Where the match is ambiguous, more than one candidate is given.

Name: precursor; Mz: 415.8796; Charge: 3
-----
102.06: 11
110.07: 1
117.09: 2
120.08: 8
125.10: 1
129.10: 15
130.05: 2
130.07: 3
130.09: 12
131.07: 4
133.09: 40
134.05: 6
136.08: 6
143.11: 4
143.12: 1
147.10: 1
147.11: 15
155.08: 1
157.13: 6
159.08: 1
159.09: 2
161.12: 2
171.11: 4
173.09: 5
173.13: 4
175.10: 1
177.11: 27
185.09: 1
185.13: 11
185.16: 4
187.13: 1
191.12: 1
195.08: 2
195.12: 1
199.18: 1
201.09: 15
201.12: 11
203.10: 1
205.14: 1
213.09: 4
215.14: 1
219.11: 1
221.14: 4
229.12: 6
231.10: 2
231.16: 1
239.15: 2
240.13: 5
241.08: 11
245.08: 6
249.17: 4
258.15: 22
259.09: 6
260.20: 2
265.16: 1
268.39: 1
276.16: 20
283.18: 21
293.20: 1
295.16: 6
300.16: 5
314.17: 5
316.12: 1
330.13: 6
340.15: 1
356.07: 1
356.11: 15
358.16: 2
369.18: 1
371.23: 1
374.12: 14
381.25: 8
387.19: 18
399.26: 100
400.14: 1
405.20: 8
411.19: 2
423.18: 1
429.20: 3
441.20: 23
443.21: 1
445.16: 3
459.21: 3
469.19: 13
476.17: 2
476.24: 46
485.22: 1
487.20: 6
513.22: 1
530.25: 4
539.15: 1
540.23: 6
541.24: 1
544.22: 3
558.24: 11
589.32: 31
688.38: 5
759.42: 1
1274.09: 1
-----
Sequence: EEDIAVLAEEK
Reliability: 99%
Modifications: none
Formula: C53H88N12O22
Calculated monoisotopic mass: 1244.6136 Da
Error: +2.7 ppm
Protein: WD repeat-containing protein 48 (WDR48, Q8TAF3)
Protein positions: 628-638
Species: Homo sapiens
Neutral mass: 1244.617 Da
Residues the ladder does not order: none
Marked peaks: {"a1+": 102.06, "y1-H2O+": 129.10, "y1-NH3+": 130.09, "y1+": 147.11, "y3++": 203.10, "a2+": 231.10, "b2-H2O+": 241.08, "y2-H2O+": 258.15, "b2+": 259.09, "y2+": 276.16, "y5++": 295.16, "internal DIA": 300.16, "internal LAE": 314.17, "internal AEE": 330.13, "internal EDI-H2O": 340.15, "b3-H2O+": 356.11, "internal EDI": 358.16, "b3+": 374.12, "y3-H2O+": 387.19, "y3+": 405.20, "internal EDIA": 429.20, "internal LAEE": 443.21, "y4-NH3+": 459.21, "b4-H2O+": 469.19, "y4+": 476.24, "b4+": 487.20, "a5+": 530.25, "b5-H2O+": 540.23, "b5+": 558.24, "y5+": 589.32, "y6+": 688.38, "y7+": 759.42}

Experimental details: Organism of origin: Homo sapiens. Sample details: material: colorectal tissue, microdissected cells (FFPE); clinical group: adenoma. Proteins were cut into peptides with trypsin. Acquired with HCD fragmentation.